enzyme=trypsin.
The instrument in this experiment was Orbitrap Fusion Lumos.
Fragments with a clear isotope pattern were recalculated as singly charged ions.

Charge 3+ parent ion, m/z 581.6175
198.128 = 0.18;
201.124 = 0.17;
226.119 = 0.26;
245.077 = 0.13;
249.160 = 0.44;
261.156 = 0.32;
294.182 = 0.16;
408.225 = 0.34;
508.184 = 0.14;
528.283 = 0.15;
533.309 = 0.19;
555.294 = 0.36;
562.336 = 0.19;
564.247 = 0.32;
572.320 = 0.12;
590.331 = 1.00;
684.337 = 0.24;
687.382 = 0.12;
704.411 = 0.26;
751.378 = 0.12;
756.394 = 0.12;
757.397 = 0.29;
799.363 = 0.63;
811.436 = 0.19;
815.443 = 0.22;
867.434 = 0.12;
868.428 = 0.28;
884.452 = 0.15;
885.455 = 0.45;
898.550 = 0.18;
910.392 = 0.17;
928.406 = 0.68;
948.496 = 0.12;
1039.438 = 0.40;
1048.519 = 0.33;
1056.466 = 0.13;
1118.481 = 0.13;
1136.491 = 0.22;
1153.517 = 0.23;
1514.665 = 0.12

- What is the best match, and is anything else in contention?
  KIGSFGPQEDEFFNK
Estimated probability: 0.99
Other candidates: n/a

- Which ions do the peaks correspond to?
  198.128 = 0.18 ?;
201.124 = 0.17 ?;
226.119 = 0.26 int(PQ);
245.077 = 0.13 int(ED);
249.160 = 0.44 ?;
261.156 = 0.32 y2;
294.182 = 0.16 ?;
408.225 = 0.34 y3;
508.184 = 0.14 ?;
528.283 = 0.15 ?;
533.309 = 0.19 b5;
555.294 = 0.36 y4;
562.336 = 0.19 a6;
564.247 = 0.32 ?;
572.320 = 0.12 b6-H2O;
590.331 = 1.00 b6;
684.337 = 0.24 y5;
687.382 = 0.12 b7;
704.411 = 0.26 ?;
751.378 = 0.12 ?;
756.394 = 0.12 ?;
757.397 = 0.29 ?;
799.363 = 0.63 y6;
811.436 = 0.19 ?;
815.443 = 0.22 b8;
867.434 = 0.12 ?;
868.428 = 0.28 ?;
884.452 = 0.15 ?;
885.455 = 0.45 ?;
898.550 = 0.18 ?;
910.392 = 0.17 y7-H2O;
928.406 = 0.68 y7;
948.496 = 0.12 ?;
1039.438 = 0.40 y8-NH3;
1048.519 = 0.33 ?;
1056.466 = 0.13 y8;
1118.481 = 0.13 ?;
1136.491 = 0.22 y9-NH3;
1153.517 = 0.23 y9;
1514.665 = 0.12 ?

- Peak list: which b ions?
  b5, b6, b7 and b8.